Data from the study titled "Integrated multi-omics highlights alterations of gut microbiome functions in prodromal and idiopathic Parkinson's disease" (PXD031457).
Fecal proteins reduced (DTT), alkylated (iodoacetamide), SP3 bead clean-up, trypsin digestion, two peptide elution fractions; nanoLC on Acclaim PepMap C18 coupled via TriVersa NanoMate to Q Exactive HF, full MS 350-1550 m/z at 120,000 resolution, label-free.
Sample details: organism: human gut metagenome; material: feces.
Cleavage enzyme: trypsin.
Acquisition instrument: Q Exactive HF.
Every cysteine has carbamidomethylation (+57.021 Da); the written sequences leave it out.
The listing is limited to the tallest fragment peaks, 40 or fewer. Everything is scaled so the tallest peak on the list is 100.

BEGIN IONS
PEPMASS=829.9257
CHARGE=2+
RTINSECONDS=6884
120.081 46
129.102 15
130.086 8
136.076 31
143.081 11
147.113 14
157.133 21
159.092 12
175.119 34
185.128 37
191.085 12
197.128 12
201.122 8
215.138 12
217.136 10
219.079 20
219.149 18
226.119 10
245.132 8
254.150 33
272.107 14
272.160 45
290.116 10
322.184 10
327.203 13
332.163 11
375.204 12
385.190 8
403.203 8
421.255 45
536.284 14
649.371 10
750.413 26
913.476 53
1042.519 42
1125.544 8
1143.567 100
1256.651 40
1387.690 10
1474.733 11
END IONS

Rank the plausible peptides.
LASMLTEYTIDVFR
How sure: 99%

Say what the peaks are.
175.119 is y1; 322.184 is y2; 421.255 is y3; 536.284 is y4; 649.371 is y5; 750.413 is y6; 913.476 is y7; 1042.519 is y8; 1143.567 is y9; 1256.651 is y10; 1387.690 is y11; 1474.733 is y12; 185.128 is b2; 272.160 is b3; 403.203 is b4; 254.150 is b3-H2O; 385.190 is b4-H2O; 157.133 is a2; 375.204 is a4; 191.085 is SM-CO internal; 197.128 is LT-H2O internal; 215.138 is LT internal; 217.136 is ML-CO internal; 219.079 is SM internal; 245.132 is ML internal; 272.107 is ASM-H2O internal; 290.116 is ASM internal; 332.163 is SML internal; 120.081 is Imm-F; 136.076 is Imm-Y

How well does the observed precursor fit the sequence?
Calculated m/z 829.9265 implies an error of -1.0 ppm.

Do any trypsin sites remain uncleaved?
None.

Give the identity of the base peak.
At m/z 1143.567 the ion is y9, which denotes the last 9 residues (TEYTIDVFR), charge 1+.

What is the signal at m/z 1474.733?
Ion y12 is the peak at m/z 1474.733: the last 12 residues (SMLTEYTIDVFR), charge 1+.